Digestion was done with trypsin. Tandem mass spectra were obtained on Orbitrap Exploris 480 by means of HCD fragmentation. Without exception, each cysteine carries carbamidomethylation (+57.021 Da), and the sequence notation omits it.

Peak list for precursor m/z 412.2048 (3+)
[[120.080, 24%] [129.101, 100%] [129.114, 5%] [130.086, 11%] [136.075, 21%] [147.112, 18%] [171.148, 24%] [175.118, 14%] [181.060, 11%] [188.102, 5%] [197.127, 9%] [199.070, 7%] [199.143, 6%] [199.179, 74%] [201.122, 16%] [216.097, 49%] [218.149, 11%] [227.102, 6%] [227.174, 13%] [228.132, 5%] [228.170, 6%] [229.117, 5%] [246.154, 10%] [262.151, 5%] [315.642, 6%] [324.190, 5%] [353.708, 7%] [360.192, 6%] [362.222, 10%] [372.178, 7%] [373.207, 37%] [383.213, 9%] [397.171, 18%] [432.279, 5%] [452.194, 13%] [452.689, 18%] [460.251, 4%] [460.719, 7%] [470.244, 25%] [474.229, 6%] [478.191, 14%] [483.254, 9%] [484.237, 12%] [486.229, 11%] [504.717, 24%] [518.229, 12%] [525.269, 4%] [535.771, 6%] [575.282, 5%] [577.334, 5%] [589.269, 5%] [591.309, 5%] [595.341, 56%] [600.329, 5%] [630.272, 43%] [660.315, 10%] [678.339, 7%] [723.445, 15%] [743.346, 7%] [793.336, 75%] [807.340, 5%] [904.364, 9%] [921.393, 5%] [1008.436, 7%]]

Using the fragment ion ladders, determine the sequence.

Neutral mass 1233.593 Da (precursor m/z 412.2048, 3+).

y series, reading in from the C-terminus, initial value water plus a proton (19.018):
y1 175.118: +156.100 = R
y2 246.154: +71.036 = A
y3 383.213: +137.059 = H
y4 470.244: +87.031 = S
y5 630.272: +160.028 = C(+57.02)
y6 793.336: +163.064 = Y
y7 921.393: +128.057 = Q
y8 1008.436: +87.043 = S
Spacing between the final y ion and MH+: 226.16 = perhaps L/I + L/I

Together the steps give <gap 226.16>SQYCSHAR, with each open stretch written as its mass.

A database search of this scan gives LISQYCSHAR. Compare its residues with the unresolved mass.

LI accounts for the 226.16 gap (calc. 226.168).
Calculated mass 1233.592 Da; observed 1233.593 Da.

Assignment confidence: almost certain
Peak annotations: 175.12 [y1 +R], 246.15 [y2 +A], 383.21 [y3 +H], 470.24 [y4 +S], 630.27 [y5 +C], 315.64 [y5(2+)], 793.34 [y6 +Y], 397.17 [y6(2+)], 921.39 [y7 +Q], 1008.44 [y8 +S], 504.72 [y8(2+)], 227.17 [b2 +LI], 904.36 [y7-NH3], 452.19 [y7-H2O(2+)], 452.69 [y7-NH3(2+)], 199.18 [a2], 129.11 [Imm-R], 136.08 [Imm-Y]